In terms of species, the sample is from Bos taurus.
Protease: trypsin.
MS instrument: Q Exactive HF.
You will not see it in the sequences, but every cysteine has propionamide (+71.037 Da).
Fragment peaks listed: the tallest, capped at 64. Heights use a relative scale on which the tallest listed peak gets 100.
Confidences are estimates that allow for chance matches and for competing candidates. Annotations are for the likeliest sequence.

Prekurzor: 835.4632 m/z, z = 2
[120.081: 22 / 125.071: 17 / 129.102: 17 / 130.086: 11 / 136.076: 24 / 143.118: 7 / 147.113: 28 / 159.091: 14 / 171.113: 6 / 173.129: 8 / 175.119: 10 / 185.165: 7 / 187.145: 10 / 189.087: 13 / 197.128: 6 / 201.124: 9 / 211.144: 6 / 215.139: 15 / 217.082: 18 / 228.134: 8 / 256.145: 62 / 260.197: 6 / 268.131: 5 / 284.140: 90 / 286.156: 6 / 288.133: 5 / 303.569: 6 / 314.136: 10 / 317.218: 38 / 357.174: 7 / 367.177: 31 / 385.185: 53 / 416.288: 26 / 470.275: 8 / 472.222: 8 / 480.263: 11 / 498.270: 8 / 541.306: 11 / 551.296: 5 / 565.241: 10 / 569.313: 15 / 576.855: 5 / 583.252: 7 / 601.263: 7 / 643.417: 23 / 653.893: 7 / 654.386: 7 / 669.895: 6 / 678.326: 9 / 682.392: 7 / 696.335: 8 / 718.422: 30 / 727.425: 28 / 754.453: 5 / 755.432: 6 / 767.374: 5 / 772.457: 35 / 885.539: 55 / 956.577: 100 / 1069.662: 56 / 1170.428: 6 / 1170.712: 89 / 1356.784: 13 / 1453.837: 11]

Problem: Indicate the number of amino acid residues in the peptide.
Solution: Residues: 15.

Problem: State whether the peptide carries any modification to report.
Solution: Negative.

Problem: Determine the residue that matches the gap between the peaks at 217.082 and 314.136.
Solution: Spacing 97.054 -> proline (P), residue mass 97.053.

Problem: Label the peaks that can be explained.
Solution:
- y1, 147.113
- y2, 260.197
- y3, 317.218
- y4, 416.288
- y6, 643.417
- y7, 772.457
- y8, 885.539
- y9, 956.577
- y10, 1069.662
- y11, 1170.712
- y12, 1356.784
- y13, 1453.837
- y13++, 727.425
- b2, 217.082
- b3, 314.136
- b5, 601.263
- y1-H2O, 129.102
- y1-NH3, 130.086
- y7-H2O, 754.453
- y7-NH3, 755.432
- y9-NH3++, 470.275
- y11-H2O++, 576.855
- y12-H2O++, 669.895
- y13-H2O++, 718.422
- b5-H2O, 583.252
- b6-H2O, 696.335
- b7-H2O, 767.374
- a2, 189.087
- int(GI-CO), 143.118
- int(GI), 171.113
- int(TL-CO), 187.145
- int(TL-H2O), 197.128
- int(TL), 215.139
- int(NI), 228.134
- int(PW-CO), 256.145
- int(PW), 284.140
- int(WT), 288.133
- int(LEN), 357.174
- int(PWT-H2O), 367.177
- int(PWT), 385.185
- int(PWTL), 498.270
- int(PWTLA), 569.313
- int(PWTLAL), 682.392
- W immonium, 159.091

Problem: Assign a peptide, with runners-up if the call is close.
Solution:
1) SEPWTLALENIVGIK: almost certain, 99%

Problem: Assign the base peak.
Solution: Peak m/z 956.577 -> y9: the last 9 residues (ALENIVGIK), charge 1+.

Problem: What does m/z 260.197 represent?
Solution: m/z 260.197 is due to y2, that is, the last 2 residues (IK), charge 1+.

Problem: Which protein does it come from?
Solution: Angiotensin-converting enzyme 2 (ACE2, Q58DD0), residues 562 to 576.